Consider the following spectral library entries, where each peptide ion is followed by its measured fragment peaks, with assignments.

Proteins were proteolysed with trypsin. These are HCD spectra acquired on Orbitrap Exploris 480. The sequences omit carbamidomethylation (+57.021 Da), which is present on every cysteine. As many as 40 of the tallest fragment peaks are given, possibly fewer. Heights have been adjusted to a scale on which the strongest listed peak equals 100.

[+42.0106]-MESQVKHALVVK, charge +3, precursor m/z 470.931
101.071	22	Imm-Q
102.055	38	Imm-E
104.053	62	Imm-M
110.071	12	Imm-H
120.081	20	?
129.102	68	y1-H2O
130.086	23	y1-NH3
143.118	9	?
146.063	100	a1
147.113	45	y1
174.058	50	b1
175.119	8	?
187.144	17	?
197.128	20	?
215.139	10	?
216.097	9	internal SQ
246.181	23	y2
327.130	9	?
407.243	28	?
412.661	10	?
444.539	7	?
450.213	20	?
487.771	7	?
496.782	7	?
501.305	13	?
502.321	7	?
502.820	7	y9-NH3^2
529.371	10	y5
554.844	44	y10^2
570.640	8	?
597.801	10	?
610.361	37	y11-H2O^2
619.367	99	y11^2
646.366	11	?
648.407	7	?
666.431	20	y6
713.382	11	?
794.542	13	?
974.536	7	?
992.549	12	?
Estimated probability: 99%

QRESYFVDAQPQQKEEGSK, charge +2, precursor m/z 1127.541
124.340	4	?
124.395	4	?
124.450	2	?
125.286	7	?
125.341	9	?
125.396	5	?
291.165	2	y3
420.207	4	y4
549.250	4	y5
677.343	4	y6
805.406	2	y7
811.372	2	b6
910.436	4	b7
917.938	2	b15^2
973.949	1	b16-NH3^2
982.459	4	b16^2
1007.458	2	b8-H2O
1008.444	3	b8-NH3
1025.466	15	b8
1030.514	15	y9
1054.497	2	b18^2
1054.985	5	y18-NH3^2
1063.495	5	?
1064.473	3	?
1096.508	3	b9
1109.538	4	?
1110.021	6	?
1110.526	12	?
1111.009	6	?
1118.551	33	?
1119.028	100	precursor-NH3^2
1120.488	6	?
1207.538	3	b10-NH3
1224.561	13	b10
1229.609	12	y11
1344.638	3	y12
1449.681	1	b12
1577.723	2	b13
1705.851	2	?
1706.825	2	?
Estimated probability: 99%